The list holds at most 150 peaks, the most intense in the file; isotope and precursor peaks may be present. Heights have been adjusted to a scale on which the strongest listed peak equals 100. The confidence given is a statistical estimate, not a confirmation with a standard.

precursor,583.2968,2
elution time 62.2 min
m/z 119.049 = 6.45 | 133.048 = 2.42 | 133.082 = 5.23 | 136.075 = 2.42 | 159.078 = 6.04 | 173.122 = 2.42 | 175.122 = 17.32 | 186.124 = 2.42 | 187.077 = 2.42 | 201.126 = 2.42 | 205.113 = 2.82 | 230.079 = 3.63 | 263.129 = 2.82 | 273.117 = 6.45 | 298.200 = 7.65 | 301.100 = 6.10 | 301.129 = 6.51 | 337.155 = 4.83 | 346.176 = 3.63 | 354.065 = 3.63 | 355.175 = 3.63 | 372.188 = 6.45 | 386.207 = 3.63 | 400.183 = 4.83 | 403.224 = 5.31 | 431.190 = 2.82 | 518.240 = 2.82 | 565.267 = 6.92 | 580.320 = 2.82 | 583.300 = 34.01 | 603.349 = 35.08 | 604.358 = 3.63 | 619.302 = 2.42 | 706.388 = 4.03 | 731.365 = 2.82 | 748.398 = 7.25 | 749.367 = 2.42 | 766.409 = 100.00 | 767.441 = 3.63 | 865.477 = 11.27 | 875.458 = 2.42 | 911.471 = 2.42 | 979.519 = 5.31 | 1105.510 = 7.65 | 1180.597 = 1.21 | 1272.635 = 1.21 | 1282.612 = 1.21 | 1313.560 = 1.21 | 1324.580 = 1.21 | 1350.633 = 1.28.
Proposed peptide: ADNVYSLIDR (99%)
Intensity explained: 69% | Bonds covered: 6 of 9 | Measured neutral mass: 1164.579 Da | Stretches of unproven order: A1-D2, S6-L7, I8-D9
Peaks accounted for: y1 = 175.122; y3 = 403.224; y5 = 603.349; y6 = 766.409; y7 = 865.477; y8 = 979.519; b4 = 400.183; y3-NH3 = 386.207; y6-H2O = 748.398; a2 = 159.078; a3 = 273.117; a4 = 372.188; precursor++ = 583.300; DN internal = 230.079; immonium Y = 136.075; y5 isotope = 604.358

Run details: The sample was prepared from Arabidopsis thaliana. Experimental condition: material: seedlings, GFP immunoprecipitate; extract: anti-GFP co-immunoprecipitation. Cleaved with trypsin. Analysis was carried out on TripleTOF 5600.